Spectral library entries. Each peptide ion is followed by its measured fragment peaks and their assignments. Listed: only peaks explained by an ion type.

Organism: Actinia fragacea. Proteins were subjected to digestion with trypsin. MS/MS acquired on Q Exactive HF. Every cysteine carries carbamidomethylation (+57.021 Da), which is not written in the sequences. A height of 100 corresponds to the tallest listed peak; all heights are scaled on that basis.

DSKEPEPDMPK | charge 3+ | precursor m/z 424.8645
Mz=102.055; rel=63; id=imm E
Mz=104.053; rel=18; id=imm M
Mz=129.102; rel=90; id=y1-H2O
Mz=130.086; rel=25; id=y1-NH3
Mz=147.112; rel=48; id=y1
Mz=175.071; rel=21; id=a2
Mz=203.066; rel=10; id=b2
Mz=226.154; rel=20; id=y2-H2O
Mz=244.165; rel=100; id=y2
Mz=294.146; rel=52; id=y5(2+)
Mz=331.160; rel=12; id=b3
Mz=344.126; rel=19; id=int PDM
Mz=375.205; rel=33; id=y3
Mz=442.193; rel=34; id=b4-H2O
Mz=460.202; rel=56; id=b4
Mz=490.231; rel=21; id=y4
Mz=557.255; rel=25; id=b5
Mz=587.286; rel=78; id=y5
Mz=698.312; rel=11; id=y6-H2O
Assignment confidence: 0.99

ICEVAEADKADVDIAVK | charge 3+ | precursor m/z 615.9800
Mz=102.055; rel=35; id=imm E
Mz=129.102; rel=99; id=y1-H2O
Mz=130.086; rel=33; id=y1-NH3
Mz=133.043; rel=46; id=imm C(cam)
Mz=147.112; rel=90; id=y1
Mz=246.126; rel=32; id=a2
Mz=246.181; rel=47; id=y2
Mz=274.121; rel=73; id=b2
Mz=317.217; rel=25; id=y3
Mz=403.163; rel=34; id=b3
Mz=430.301; rel=40; id=y4
Mz=672.851; rel=53; id=y13(2+)
Mz=722.386; rel=49; id=y14(2+)
Mz=786.904; rel=60; id=y15(2+)
Mz=830.460; rel=46; id=y8
Mz=866.922; rel=100; id=y16(2+)
Mz=1073.578; rel=28; id=y10
Assignment confidence: 0.99

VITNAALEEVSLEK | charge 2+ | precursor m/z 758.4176
Mz=129.102; rel=14; id=y1-H2O
Mz=147.113; rel=16; id=y1
Mz=185.165; rel=100; id=a2
Mz=213.159; rel=48; id=b2
Mz=287.134; rel=27; id=int TNA
Mz=314.207; rel=11; id=b3
Mz=316.150; rel=27; id=int EVS
Mz=476.268; rel=25; id=y4
Mz=575.337; rel=16; id=y5
Mz=704.381; rel=16; id=y6
Mz=833.421; rel=35; id=y7
Mz=946.506; rel=49; id=y8
Mz=1017.546; rel=52; id=y9
Mz=1088.582; rel=32; id=y10
Mz=1202.627; rel=19; id=y11
Mz=1303.671; rel=48; id=y12
Assignment confidence: 0.98

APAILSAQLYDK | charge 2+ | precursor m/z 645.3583
Mz=101.071; rel=16; id=imm Q
Mz=129.102; rel=15; id=y1-H2O
Mz=130.086; rel=12; id=y1-NH3
Mz=136.075; rel=39; id=imm Y
Mz=141.102; rel=53; id=a2
Mz=147.112; rel=21; id=y1
Mz=157.133; rel=14; id=int AI-CO
Mz=169.097; rel=100; id=b2
Mz=183.112; rel=16; id=int LS-H2O
Mz=185.128; rel=8; id=int AI
Mz=201.123; rel=59; id=int LS
Mz=227.175; rel=10; id=int IL
Mz=240.134; rel=70; id=b3
Mz=262.139; rel=18; id=y2
Mz=282.181; rel=32; id=int PAI
Mz=287.134; rel=11; id=int SAQ
Mz=325.222; rel=37; id=a4
Mz=353.217; rel=31; id=b4
Mz=395.264; rel=11; id=int PAIL
Mz=400.218; rel=20; id=int LSAQ
Mz=425.201; rel=19; id=y3
Mz=538.285; rel=13; id=y4
Mz=609.836; rel=11; id=y11(2+)
Mz=666.343; rel=11; id=y5
Mz=737.382; rel=12; id=y6
Mz=824.413; rel=66; id=y7
Mz=937.497; rel=91; id=y8
Mz=1050.580; rel=42; id=y9
Mz=1121.620; rel=44; id=y10
Assignment confidence: 0.99